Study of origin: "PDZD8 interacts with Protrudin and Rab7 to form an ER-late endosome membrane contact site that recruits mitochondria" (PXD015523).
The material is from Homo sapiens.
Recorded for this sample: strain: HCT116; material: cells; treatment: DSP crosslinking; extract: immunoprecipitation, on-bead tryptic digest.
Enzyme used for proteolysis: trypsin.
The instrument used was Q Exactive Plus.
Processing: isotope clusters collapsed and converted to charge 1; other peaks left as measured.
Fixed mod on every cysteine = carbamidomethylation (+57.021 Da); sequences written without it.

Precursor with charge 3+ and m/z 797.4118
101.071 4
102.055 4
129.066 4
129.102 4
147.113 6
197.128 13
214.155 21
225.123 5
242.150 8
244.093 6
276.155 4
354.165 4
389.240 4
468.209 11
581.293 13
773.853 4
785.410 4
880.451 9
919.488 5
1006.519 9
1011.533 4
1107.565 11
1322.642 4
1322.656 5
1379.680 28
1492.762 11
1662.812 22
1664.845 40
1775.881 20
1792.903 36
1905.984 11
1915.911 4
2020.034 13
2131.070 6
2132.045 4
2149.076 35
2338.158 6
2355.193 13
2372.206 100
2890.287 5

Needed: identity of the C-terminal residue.
Residue: lysine (K).

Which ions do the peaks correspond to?
a1 101.071 | imm(E) 102.055 | y1-H2O 129.102 | y1 147.113 | a2 214.155 | b2-NH3 225.123 | b2 242.150 | int EN 244.093 | y2 276.155 | b3-NH3 354.165 | y3 389.240 | b4-NH3 468.209 | b5-NH3 581.293 | b8-H2O 880.451 | y7 919.488 | y8 1006.519 | y9 1107.565 | y11 1322.656 | y12 1379.680 | y13 1492.762 | y15 1664.845 | y16-NH3 1775.881 | y16 1792.903 | y17 1905.984 | y18 2020.034 | y19-H2O 2131.070 | y19-NH3 2132.045 | y19 2149.076

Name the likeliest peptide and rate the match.
QIENLQATLGSQTSSWEKLEK (prob. 0.99)

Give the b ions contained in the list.
b2.

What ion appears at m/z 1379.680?
At m/z 1379.680 the ion is y12, which denotes the last 12 residues (GSQTSSWEKLEK), charge 1+.